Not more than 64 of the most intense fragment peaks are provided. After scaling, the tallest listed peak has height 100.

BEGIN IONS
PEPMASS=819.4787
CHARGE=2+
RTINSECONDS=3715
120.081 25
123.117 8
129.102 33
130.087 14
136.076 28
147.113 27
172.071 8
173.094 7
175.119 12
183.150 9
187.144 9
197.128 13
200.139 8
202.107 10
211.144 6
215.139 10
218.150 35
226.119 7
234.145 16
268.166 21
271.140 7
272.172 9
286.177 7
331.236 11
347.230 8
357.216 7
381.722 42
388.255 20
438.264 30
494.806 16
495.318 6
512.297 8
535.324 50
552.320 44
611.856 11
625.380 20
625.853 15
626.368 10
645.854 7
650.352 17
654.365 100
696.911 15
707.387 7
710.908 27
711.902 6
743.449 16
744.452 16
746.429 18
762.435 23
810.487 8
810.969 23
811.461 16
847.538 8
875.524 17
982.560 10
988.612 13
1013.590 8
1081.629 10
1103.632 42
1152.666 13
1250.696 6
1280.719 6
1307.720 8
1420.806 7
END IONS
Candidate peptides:
1. RQNIIHIIDFGLAK (confidence 0.99)
Monoisotopic mass: 1636.9413 Da
Matched intensity: 62%
Bonds covered: 10 of 13
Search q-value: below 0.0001
Protein: Casein kinase I (CK, D7FMN1)
Organism: Ectocarpus siliculosus
Residues the ladder does not order: R1-I4
Matched peaks: 120.081: Imm-F, 129.102: y1-H2O, 130.087: y1-NH3, 147.113: y1, 200.139: y2-H2O, 218.150: y2, 331.236: y3, 388.255: y4, 438.264: b7++, 494.806: b8++, 512.297: b4, 535.324: y5, 552.320: b9++, 625.380: b5, 625.853: b10++, 645.854: b11-NH3++, 650.352: y6, 654.365: b11++, 710.908: b12++, 746.429: b13++, 762.435: b6, 810.969: precursor-NH3++, 875.524: b7, 988.612: b8, 1103.632: b9, 1250.696: b10, 1307.720: b11, 1420.806: b12

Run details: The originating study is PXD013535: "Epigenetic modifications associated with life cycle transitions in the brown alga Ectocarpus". Sample: Ectocarpus siliculosus. The protease used was trypsin. Instrument = Q Exactive HF-X; fragmentation = HCD.